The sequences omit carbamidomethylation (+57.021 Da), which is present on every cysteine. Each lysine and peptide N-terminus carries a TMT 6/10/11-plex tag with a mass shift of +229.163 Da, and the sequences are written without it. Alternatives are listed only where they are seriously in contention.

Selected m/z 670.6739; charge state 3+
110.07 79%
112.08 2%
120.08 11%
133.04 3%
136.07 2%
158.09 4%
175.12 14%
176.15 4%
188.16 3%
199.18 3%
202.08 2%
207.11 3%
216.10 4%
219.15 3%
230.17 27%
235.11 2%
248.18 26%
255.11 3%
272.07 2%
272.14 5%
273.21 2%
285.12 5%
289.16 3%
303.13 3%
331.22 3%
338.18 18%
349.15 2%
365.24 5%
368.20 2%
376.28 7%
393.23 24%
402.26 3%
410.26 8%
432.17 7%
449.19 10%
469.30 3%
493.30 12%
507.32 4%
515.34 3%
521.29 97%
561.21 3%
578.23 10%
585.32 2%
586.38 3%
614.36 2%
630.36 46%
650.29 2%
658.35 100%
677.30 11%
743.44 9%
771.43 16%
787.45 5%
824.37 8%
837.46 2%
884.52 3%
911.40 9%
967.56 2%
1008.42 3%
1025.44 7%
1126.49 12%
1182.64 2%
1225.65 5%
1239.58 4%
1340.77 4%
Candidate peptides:
* YQHLITNSFVECNR | confident
Modified residues: only the fixed ones; Monoisotopic mass: 2008.9992 Da; Error: +0.3 ppm; Source protein: E3 ubiquitin-protein ligase ARIH1 (ARIH1, Q9Y4X5); Location: 258-271; Measured neutral mass: 2009.000 Da; Residues whose order the peaks leave open: none
What each peak is:
- 110.07: imm. H
- 120.08: imm. F
- 175.12: y1+
- 202.08: internal NS
- 207.11: internal SF-CO
- 216.10: internal TN
- 230.17: cleaved tag
- 235.11: internal SF
- 272.14: y2-NH3+
- 285.12: internal TNS-H2O
- 289.16: y2+
- 303.13: internal TNS
- 349.15: internal NSF
- 365.24: a1+
- 393.23: b1+
- 432.17: y3-NH3+
- 449.19: y3+
- 521.29: b2+
- 561.21: y4-NH3+
- 578.23: y4+
- 630.36: a3+
- 658.35: b3+
- 677.30: y5+
- 743.44: a4+
- 771.43: b4+
- 824.37: y6+
- 884.52: b5+
- 911.40: y7+
- 967.56: b6-H2O+
- 1008.42: y8-NH3+
- 1025.44: y8+
- 1126.49: y9+
- 1239.58: y10+

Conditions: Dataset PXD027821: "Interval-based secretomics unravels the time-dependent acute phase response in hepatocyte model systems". The sample under study is from Homo sapiens. The sample: material: secretome (cell culture supernatant). Digestion protease: trypsin. Spectrometer: Q Exactive.